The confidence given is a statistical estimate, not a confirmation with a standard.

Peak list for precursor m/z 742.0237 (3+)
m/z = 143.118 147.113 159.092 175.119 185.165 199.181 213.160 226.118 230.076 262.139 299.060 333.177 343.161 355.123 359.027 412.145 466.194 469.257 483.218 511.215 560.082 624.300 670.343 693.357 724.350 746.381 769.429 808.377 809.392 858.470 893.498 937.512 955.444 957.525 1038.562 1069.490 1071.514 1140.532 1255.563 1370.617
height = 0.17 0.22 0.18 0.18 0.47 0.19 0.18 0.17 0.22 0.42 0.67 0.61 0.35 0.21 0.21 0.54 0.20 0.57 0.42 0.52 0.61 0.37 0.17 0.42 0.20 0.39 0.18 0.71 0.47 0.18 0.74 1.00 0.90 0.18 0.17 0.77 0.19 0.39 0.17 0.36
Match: EENGVLVLNDANFDNFVADK selected as M+1 (confidence 0.90)
Elemental formula: C97H147N25O35 | Monoisotopic mass: 2222.0491 Da | Intensity explained: 50% | Source protein: Protein disulfide-isomerase A4 (PDIA4, P13667) | Residues: 60-79 | Taxon: Homo sapiens | Measured neutral mass: 2223.049 Da (M+1 peak)
Annotation: y1 = 147.113, y2 = 262.139, y3 = 333.177, y6 = 693.357, y7 = 808.377, y8 = 955.444, y9 = 1069.490, y10 = 1140.532, y11 = 1255.563, b3-18 = 355.123, b4-18 = 412.145, b5-18 = 511.215, b6-18 = 624.300, b7-17 = 724.350, internal VL-28 = 185.165, internal VL = 213.160, internal ND = 230.076, internal LND = 343.161

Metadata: Sample origin: Homo sapiens. The sample: strain: NB4; material: cells; medium: RPMI-1640; method: label-free nanoLC-MS/MS, Q Exactive, Top10 HCD. Enzyme used for proteolysis: trypsin. Peptide fragmentation: HCD.